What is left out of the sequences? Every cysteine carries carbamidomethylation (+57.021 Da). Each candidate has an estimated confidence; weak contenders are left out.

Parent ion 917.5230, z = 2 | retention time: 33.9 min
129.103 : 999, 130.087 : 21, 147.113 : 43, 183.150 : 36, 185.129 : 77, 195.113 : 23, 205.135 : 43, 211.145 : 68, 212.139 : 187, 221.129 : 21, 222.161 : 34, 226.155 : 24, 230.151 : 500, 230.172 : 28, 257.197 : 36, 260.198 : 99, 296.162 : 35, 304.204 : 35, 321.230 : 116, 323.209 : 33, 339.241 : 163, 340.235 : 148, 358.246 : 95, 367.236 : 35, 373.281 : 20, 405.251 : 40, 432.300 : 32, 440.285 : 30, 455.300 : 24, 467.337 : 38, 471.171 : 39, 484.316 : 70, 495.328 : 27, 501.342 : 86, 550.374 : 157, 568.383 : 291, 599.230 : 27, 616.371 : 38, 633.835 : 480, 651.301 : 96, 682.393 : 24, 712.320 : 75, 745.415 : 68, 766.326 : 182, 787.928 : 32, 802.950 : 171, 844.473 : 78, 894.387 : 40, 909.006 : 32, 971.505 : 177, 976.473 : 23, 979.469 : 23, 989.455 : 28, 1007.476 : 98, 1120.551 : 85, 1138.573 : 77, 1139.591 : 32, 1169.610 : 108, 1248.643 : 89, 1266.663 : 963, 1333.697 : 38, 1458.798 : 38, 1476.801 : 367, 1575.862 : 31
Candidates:
- TKKPLPPTPEEDQILK	0.99
Molecular formula: C83H140N20O26; From protein: Tyrosine-protein kinase BTK (BTK, Q06187); Taxon: Homo sapiens; Neutral mass: 1833.031 Da
Ions assigned: 129.103 y1-H2O, 130.087 y1-NH3, 147.113 y1, 183.150 PL-CO internal, 195.113 PP internal, 211.145 PL internal, 212.139 b2-H2O, 226.155 KP internal, 230.151 b2, 257.197 KK internal, 260.198 y2, 296.162 PPT internal, 339.241 KPL internal, 340.235 b3-H2O, 358.246 b3, 373.281 y3, 405.251 PLPP internal, 455.300 b4, 467.337 KKPL internal, 471.171 PEED internal, 484.316 y4-NH3, 501.342 y4, 550.374 b5-H2O, 568.383 b5, 599.230 PEEDQ internal, 616.371 y5, 633.835 y11++, 651.301 PPTPEE internal, 712.320 PEEDQI internal, 745.415 y6, 787.928 b14++, 802.950 y14++, 844.473 b15++, 909.006 precursor-NH3++, 971.505 y8, 1169.610 y10, 1248.643 y11-H2O, 1266.663 y11, 1333.697 b12, 1458.798 y13-H2O, 1476.801 y13

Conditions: Species sampled: Homo sapiens. Proteins were proteolysed with trypsin. Fragmentation type: HCD.